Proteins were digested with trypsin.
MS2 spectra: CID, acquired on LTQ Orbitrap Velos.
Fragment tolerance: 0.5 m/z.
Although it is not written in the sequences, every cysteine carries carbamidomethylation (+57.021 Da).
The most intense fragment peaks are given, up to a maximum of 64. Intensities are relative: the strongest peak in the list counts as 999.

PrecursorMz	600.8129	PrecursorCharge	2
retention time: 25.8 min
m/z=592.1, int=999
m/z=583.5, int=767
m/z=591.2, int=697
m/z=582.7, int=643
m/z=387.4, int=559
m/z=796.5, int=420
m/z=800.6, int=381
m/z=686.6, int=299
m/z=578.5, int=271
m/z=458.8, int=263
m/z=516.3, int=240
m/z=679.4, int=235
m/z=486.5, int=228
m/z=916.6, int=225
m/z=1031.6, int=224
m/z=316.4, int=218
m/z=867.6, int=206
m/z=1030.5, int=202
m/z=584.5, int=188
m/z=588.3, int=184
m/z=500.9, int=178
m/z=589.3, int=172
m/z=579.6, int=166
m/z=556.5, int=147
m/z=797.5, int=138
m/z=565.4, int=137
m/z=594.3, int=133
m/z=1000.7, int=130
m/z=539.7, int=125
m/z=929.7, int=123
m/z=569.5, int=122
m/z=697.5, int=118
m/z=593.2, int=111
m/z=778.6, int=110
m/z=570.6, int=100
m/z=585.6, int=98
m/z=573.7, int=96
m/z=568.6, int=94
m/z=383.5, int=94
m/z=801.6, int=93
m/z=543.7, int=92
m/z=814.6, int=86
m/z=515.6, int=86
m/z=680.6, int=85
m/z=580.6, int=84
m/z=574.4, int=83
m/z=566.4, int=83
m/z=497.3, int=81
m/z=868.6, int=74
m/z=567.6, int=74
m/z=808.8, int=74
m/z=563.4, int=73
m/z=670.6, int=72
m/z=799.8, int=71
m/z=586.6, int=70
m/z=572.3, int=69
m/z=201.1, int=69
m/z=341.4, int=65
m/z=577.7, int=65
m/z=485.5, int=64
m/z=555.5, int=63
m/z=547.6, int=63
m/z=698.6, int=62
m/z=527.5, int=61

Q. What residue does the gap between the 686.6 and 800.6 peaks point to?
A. The step is 114.0; asparagine (N) has residue mass 114.0 and matches it.

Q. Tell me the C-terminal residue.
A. Lysine (K)

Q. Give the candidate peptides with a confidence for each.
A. EAAENSLVAYK(+6)
ID confidence: firm, 99%

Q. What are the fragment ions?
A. 201.1 (b2), 316.4 (y2), 387.4 (y3), 486.5 (y4), 497.3 (b5-H2O), 500.9 (y9 2+), 527.5 (y10-H2O 2+), 592.1 (prec-H2O 2+), 686.6 (y6), 697.5 (b7-H2O), 796.5 (b8-H2O), 800.6 (y7), 801.6 (y7 isotope), 814.6 (b8), 867.6 (b9-H2O), 929.7 (y8), 1000.7 (y9), 1031.6 (b10-NH3)

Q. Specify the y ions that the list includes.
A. y2, y3, y4, y6, y7, y8 and y9.

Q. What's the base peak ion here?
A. At m/z 592.1: prec-H2O 2+, corresponding to the whole peptide after loss of water.

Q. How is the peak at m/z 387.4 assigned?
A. Assignment for m/z 387.4: y3, i.e. the last 3 residues (AYK), charge 1+.